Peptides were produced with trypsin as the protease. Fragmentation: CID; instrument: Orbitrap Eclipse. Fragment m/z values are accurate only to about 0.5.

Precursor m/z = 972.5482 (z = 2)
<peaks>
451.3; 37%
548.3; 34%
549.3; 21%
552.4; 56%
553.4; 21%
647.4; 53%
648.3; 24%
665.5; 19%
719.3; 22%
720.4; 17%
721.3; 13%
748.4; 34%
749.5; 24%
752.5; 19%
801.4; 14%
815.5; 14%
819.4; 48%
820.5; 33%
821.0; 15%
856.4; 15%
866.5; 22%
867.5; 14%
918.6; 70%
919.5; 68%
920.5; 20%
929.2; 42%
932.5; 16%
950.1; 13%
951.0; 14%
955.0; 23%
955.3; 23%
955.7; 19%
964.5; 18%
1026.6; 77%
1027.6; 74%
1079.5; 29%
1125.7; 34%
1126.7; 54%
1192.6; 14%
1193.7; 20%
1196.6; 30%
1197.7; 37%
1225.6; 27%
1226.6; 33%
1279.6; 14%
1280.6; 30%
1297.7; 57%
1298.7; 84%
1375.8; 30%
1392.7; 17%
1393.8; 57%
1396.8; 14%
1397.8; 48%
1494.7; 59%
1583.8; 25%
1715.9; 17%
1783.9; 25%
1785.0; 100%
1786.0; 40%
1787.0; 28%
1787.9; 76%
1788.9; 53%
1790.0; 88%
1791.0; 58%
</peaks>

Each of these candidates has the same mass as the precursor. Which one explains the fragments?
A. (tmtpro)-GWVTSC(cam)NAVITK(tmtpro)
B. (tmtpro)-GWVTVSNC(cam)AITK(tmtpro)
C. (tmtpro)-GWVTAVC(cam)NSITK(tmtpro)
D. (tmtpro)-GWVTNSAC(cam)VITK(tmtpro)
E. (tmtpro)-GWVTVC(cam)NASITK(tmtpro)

Option C, (tmtpro)-GWVTAVC(cam)NSITK(tmtpro).

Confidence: 99%
Assigned peaks: {"451.3": "y1", "548.3": "b2", "552.4": "y2", "553.4": "y2 isotope", "647.4": "b3", "648.3": "b3 isotope", "665.5": "y3", "748.4": "b4", "752.5": "y4", "801.4": "b5-H2O", "819.4": "b5", "866.5": "y5", "867.5": "y5 isotope", "918.6": "b6", "1026.6": "y6", "1125.7": "y7", "1192.6": "b8", "1196.6": "y8", "1279.6": "b9", "1280.6": "y9-NH3", "1297.7": "y9", "1392.7": "b10", "1396.8": "y10"}